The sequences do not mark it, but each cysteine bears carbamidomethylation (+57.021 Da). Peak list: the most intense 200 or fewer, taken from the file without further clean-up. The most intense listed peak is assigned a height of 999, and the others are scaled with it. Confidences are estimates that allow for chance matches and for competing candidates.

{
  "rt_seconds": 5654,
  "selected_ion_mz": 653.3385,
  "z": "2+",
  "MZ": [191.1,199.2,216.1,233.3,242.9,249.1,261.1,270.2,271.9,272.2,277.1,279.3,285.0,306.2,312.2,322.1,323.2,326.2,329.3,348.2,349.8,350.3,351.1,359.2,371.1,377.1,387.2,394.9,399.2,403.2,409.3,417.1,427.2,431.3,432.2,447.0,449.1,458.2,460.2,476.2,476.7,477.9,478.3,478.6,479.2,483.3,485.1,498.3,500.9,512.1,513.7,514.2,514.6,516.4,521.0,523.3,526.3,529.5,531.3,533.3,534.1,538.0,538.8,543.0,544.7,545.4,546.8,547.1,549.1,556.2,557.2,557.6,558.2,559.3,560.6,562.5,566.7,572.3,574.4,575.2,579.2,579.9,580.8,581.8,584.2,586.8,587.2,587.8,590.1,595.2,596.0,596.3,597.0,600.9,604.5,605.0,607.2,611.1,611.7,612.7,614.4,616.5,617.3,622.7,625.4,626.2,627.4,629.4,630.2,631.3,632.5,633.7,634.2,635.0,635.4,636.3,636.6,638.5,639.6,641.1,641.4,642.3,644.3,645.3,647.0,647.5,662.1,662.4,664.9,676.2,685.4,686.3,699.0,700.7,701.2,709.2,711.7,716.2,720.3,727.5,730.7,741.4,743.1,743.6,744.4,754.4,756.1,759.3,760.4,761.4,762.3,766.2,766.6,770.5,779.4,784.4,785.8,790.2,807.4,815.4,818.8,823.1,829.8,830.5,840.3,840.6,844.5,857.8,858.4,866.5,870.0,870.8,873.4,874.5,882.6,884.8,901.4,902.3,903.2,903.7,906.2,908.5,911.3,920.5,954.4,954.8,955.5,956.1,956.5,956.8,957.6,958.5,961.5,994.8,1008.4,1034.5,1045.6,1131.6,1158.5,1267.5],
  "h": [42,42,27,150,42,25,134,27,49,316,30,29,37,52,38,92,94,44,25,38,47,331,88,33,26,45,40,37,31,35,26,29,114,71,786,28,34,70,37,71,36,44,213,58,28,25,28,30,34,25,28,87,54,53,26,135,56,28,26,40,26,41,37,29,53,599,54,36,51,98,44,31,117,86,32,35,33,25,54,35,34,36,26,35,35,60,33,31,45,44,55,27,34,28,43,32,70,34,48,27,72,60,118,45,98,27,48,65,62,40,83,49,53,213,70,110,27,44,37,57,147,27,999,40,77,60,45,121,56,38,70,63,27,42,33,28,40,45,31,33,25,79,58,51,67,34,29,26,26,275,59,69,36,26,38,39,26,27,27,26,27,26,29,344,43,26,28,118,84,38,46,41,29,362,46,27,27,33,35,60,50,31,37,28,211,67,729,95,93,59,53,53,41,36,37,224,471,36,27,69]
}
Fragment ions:
432.2	y3
545.4	y4
1045.6	y8
874.5	b7
830.5	y6
272.2	y2
761.4	b6
1034.5	b8
233.3	a2
523.3	y8++
261.1	b2
662.4	b5
744.4	b6-NH3
762.3	b6 13C
958.5	y7
348.2	b3
1131.6	b9
Leading candidate: FISQWVLCPR
P(correct): 99%
Modifications: only the fixed ones
Elemental formula: C61H92N16O14S
Theoretical neutral mass: 1304.6700 Da
Precursor mass error: -5.8 ppm
Backbone bonds with an ion: 8 of 9
Protein: W2 domain-containing protein (AB1Y20_014881, A0AB34JYS4)
Position in protein: 93-102

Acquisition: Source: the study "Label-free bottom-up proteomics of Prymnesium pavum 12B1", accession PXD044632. The sample under study is from Prymnesium parvum. Conditions of this sample: strain: 12B1; material: lyophilized cell pellet; extract: tryptic peptides (urea/SDS lysate). The enzyme used for digestion was trypsin. Precursors were fragmented using CID; instrument: Orbitrap Fusion. Expect fragment mass errors of up to 0.5 m/z.